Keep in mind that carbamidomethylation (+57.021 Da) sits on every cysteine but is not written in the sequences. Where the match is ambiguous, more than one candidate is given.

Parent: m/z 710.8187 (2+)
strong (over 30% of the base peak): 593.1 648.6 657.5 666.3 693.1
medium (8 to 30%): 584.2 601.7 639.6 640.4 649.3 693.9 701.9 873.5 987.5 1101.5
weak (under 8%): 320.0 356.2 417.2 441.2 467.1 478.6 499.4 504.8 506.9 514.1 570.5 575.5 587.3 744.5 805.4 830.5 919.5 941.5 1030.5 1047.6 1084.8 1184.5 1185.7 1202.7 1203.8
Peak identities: 805.4 = y7+ | 919.5 = y8+ | 1047.6 = y9+ | 744.5 = b7+ | 873.5 = b8+ | 987.5 = b9+ | 1101.5 = b10+ | 1202.7 = b11+ | 601.7 = b11++ | 666.3 = b12++ | 417.2 = y4-NH3+ | 1030.5 = y9-NH3+ | 356.2 = b4-H2O+ | 1184.5 = b11-H2O+ | 1185.7 = b11-NH3+ | 593.1 = b11-H2O++ | 657.5 = b12-H2O++ | 701.9 = prec-H2O++ | 1203.8 = b11+ 13C
ID: SASQQNKENNTEA - very strong, 99%
Chemical formula: C54H89N19O26
Monoisotopic mass: 1419.6226 Da
Precursor error: +0.2 ppm
Intensity explained: 57%
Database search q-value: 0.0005
Taxon: Staphylococcus aureus

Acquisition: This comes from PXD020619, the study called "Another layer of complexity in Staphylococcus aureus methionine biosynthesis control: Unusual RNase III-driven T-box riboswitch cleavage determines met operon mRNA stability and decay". The analysed material came from Staphylococcus aureus subsp. aureus str. Newman. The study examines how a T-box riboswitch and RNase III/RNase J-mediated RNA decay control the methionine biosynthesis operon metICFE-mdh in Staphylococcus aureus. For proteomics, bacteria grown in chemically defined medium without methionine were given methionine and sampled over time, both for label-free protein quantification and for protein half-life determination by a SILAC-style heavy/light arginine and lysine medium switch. Recorded for this sample: strain: Newman; material: cells; medium: chemically defined medium without methionine; treatment: methionine addition after methionine deprivation; dose: 10 mM methionine. Digestion was done with trypsin. Low-resolution MS/MS; allow 0.5 m/z on fragment masses.